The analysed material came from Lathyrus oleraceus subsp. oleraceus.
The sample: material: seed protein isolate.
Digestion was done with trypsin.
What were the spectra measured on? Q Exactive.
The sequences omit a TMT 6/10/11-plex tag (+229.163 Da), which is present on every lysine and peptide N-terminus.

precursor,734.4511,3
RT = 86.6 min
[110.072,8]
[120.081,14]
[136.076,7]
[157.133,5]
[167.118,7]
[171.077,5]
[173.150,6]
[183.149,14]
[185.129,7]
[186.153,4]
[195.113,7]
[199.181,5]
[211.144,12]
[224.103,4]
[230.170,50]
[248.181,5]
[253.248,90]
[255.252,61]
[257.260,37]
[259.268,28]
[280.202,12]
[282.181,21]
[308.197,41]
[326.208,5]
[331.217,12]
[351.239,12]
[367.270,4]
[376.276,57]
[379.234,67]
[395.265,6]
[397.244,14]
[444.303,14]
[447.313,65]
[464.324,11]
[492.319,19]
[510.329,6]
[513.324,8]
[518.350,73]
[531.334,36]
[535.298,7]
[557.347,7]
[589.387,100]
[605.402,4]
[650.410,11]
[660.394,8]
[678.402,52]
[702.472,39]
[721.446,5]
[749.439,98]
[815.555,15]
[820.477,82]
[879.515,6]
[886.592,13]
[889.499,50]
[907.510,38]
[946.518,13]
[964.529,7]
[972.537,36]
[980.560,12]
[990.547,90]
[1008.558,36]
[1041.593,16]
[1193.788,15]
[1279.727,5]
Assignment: TLSFAASTPPLALIAAAK
Confidence: confident, 99%
Modifications: only the fixed ones | Theoretical neutral mass: 2200.3237 Da | Mass error: +3.5 ppm | Bonds covered: 15 of 17 | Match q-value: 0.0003 | Protein's organism: Pisum sativum | Order not fixed by the main ion series: P9-L11
Assigned peaks: immonium F = 120.081, LA-28 internal = 157.133, PP-28 internal = 167.118, PL-28 internal = 183.149, LA internal = 185.129, PP internal = 195.113, PL internal = 211.144, intact tag = 230.170, PLA internal = 282.181, PPL internal = 308.197, b1 = 331.217, y1 = 376.276, PPLA internal = 379.234, PLAL internal = 395.265, b2 = 444.303, y2 = 447.313, PPLAL internal = 492.319, b3-18 = 513.324, y3 = 518.350, b3 = 531.334, y4 = 589.387, PPLALI internal = 605.402, a4 = 650.410, b4-18 = 660.394, b4 = 678.402, y5 = 702.472, a5 = 721.446, b5 = 749.439, y6 = 815.555, b6 = 820.477, y16^2+ = 879.515, y7 = 886.592, b7-18 = 889.499, b7 = 907.510, a8 = 980.560, b8-18 = 990.547, b8 = 1008.558, y10 = 1193.788